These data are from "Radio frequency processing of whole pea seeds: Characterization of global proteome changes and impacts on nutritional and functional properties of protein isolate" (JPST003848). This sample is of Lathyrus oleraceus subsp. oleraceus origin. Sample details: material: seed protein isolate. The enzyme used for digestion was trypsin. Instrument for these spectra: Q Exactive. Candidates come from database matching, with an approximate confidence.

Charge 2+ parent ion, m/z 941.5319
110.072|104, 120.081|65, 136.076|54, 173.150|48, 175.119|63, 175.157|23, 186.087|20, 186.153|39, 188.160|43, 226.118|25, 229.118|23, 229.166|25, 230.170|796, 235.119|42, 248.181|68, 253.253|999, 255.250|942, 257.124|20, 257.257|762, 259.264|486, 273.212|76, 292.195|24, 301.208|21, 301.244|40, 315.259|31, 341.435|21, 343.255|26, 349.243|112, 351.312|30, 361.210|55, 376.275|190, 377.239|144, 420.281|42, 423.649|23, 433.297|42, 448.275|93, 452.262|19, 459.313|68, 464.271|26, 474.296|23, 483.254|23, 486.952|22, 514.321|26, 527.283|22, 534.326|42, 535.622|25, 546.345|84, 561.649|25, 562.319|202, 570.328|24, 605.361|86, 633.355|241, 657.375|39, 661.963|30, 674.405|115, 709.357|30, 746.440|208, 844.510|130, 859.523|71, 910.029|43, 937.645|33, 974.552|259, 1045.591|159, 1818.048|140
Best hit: [TMT6plex]-FANALLDAVQSM[Oxidation]K[TMT6plex]
P(correct): 99%
Modifications: a TMT 6/10/11-plex tag on the N-terminus, oxidation on M12 and a TMT 6/10/11-plex tag on K13 | Formula: C78[13C]8H142N18[15N]2O24S | Mass error: +3.0 ppm | Explained intensity: 40% | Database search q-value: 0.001 | Protein: Succinate-semialdehyde dehydrogenase (KIW84_010327, A0A9D4YJN2) | Residues: 394-406 | Stretches of unproven order: V9-M12
Peak identities:
* 120.081 = Imm-F
* 230.170 = cleaved tag
* 257.124 = ANA internal
* 349.243 = a1
* 376.275 = y1
* 377.239 = b1
* 420.281 = a2
* 448.275 = b2
* 459.313 = y2-CH4SO
* 534.326 = a3
* 546.345 = y3-CH4SO
* 562.319 = b3
* 605.361 = a4
* 633.355 = b4
* 674.405 = y4-CH4SO
* 746.440 = b5
* 844.510 = y6-CH4SO
* 859.523 = b6
* 974.552 = b7
* 1045.591 = b8